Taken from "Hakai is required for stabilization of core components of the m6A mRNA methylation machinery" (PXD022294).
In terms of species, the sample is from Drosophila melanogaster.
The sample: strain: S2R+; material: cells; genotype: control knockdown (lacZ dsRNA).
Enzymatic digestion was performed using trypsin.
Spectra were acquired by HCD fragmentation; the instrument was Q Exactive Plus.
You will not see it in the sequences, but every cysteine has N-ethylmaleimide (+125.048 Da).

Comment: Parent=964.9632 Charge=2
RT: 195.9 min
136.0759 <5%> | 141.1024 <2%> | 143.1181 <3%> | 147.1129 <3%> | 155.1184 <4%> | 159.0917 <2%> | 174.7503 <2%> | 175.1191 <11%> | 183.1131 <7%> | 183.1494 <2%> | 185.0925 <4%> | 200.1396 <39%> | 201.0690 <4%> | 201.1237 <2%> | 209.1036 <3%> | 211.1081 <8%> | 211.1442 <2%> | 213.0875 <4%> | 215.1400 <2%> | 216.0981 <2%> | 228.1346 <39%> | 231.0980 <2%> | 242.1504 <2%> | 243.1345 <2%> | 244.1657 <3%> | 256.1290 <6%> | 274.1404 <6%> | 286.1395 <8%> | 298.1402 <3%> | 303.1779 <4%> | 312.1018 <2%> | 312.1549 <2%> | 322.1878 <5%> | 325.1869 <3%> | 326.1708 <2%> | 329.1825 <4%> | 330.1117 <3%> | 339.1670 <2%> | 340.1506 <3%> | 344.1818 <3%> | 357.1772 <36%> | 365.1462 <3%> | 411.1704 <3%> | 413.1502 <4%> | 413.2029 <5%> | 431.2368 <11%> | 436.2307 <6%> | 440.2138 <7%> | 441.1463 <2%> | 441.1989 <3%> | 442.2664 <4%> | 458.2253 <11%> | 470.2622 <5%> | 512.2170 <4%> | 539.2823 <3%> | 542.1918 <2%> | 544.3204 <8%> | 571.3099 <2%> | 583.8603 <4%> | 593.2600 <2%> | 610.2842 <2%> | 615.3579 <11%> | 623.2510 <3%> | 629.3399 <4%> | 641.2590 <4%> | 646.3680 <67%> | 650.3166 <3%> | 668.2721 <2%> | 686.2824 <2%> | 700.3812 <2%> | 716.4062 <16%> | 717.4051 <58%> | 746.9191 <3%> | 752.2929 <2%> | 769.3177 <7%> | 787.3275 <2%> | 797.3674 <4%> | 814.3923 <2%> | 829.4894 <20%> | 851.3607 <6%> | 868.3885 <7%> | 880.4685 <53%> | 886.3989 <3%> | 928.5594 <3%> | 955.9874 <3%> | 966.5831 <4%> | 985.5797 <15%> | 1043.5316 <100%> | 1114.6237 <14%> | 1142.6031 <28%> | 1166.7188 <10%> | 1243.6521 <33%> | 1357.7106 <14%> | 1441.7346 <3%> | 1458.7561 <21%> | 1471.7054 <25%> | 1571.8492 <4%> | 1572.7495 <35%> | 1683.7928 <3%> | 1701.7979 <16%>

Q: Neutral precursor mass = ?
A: Mass (neutral) 1927.912 Da, computed as (m/z − 1.00728) × 2.

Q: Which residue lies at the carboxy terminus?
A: R, arginine.

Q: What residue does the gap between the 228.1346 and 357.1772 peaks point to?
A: Observed 129.0426, residue mass 129.0426, matched to glutamate (E).

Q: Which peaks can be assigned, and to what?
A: y1 = 175.12, y2 = 322.19, y3 = 436.23, y5 = 646.37, y6 = 717.41, y7 = 880.47, y8 = 1043.53, y9 = 1142.60, y10 = 1243.65, y11 = 1471.71, y12 = 1572.75, y13 = 1701.80, b2 = 228.13, b3 = 357.18, b4 = 458.23, b5 = 686.28, b6 = 787.33, b7 = 886.40, y5-17 = 629.34, y6-17 = 700.38, y13-18 = 1683.79, b2-17 = 211.11, b3-18 = 339.17, b3-17 = 340.15, b4-18 = 440.21, b4-17 = 441.20, b5-18 = 668.27, b6-18 = 769.32, b7-18 = 868.39, a2 = 200.14, a3 = 329.18, TV-18 internal = 183.11, PI-28 internal = 183.15, TV internal = 201.12, PI internal = 211.14, ET-18 internal = 213.09, LE-28 internal = 215.14, ET internal = 231.10, LE internal = 243.13, TC-18 internal = 312.10, PIN internal = 325.19, LET-18 internal = 326.17, TC internal = 330.11, LET internal = 344.18, imm. Y = 136.08

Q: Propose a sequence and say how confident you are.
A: NLETCTVYYAPINFR (very strong)

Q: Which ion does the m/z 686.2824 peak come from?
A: The identity of the m/z 686.2824 peak is b5: the first 5 residues (NLETC), charge 1+.